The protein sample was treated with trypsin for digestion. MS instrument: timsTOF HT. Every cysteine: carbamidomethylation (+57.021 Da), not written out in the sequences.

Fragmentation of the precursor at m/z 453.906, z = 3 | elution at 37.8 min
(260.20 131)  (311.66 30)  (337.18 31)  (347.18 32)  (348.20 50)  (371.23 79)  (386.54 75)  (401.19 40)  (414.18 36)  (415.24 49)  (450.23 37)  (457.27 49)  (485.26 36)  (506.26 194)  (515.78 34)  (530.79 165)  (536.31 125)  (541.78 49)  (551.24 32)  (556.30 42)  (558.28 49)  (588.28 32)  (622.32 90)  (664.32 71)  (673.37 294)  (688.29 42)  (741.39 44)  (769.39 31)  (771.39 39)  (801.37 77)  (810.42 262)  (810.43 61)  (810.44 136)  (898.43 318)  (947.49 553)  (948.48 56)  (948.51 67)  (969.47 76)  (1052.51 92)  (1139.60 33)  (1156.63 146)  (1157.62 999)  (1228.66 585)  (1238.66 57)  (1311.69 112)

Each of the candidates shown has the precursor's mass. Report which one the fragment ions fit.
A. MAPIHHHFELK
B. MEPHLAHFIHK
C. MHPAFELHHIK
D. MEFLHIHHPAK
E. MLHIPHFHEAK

Select A (MAPIHHHFELK).

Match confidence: secure
Fragment assignments: 260.20 = y(2) | 348.20 = int PIH | 371.23 = y(3)-H2O | 414.18 = int HFE | 485.26 = int PIHH | 530.79 = y(8)++ | 536.31 = y(4) | 551.24 = int HHFE | 622.32 = int PIHHH | 673.37 = y(5) | 769.39 = int PIHHHF | 810.43 = y(6) | 947.49 = y(7) | 1139.60 = y(9)-H2O | 1157.62 = y(9) | 1228.66 = y(10)